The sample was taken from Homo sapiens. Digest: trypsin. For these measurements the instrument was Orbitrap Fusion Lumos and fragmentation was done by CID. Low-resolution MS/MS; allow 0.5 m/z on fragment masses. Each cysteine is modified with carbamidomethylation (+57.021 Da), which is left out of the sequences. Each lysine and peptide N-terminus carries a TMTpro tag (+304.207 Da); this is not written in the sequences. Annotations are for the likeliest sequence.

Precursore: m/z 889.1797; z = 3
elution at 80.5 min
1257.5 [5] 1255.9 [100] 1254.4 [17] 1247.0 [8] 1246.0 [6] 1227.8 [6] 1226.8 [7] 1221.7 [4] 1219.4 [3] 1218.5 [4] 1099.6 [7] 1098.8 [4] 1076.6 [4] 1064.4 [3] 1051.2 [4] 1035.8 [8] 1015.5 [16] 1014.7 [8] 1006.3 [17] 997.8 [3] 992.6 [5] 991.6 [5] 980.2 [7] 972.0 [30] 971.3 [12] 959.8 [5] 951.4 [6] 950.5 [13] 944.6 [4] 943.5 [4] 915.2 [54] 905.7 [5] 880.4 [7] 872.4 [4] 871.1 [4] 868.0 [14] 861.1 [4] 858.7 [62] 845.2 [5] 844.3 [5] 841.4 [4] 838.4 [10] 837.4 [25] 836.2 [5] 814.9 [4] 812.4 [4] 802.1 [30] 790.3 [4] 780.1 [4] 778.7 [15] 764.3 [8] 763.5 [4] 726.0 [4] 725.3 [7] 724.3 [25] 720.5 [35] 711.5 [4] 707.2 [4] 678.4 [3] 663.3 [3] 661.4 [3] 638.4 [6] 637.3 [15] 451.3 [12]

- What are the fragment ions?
  y1 = 451.3, y2 = 637.3, y3 = 724.3, y4 = 837.4, y5 = 950.5, y7 = 1226.8, y11²⁺ = 980.2, b7²⁺ = 720.5, b8²⁺ = 802.1, b9²⁺ = 858.7, b10²⁺ = 915.2, b11²⁺ = 972.0, b12²⁺ = 1015.5, y2 M+1 = 638.4, y3 M+1 = 725.3, y4 M+1 = 838.4, y5 M+1 = 951.4, y7 M+1 = 1227.8

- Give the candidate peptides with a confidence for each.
  CLEANKDYIIISWK
Match probability: 0.99

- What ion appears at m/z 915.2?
  That's b10²⁺ at m/z 915.2, in other words the first 10 residues (CLEANKDYII), charge 2+.

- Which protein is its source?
  Myomesin-1 (MYOM1, P52179), residues 518 to 531.

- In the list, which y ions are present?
  y1, y2, y3, y4, y5, y7 and y11.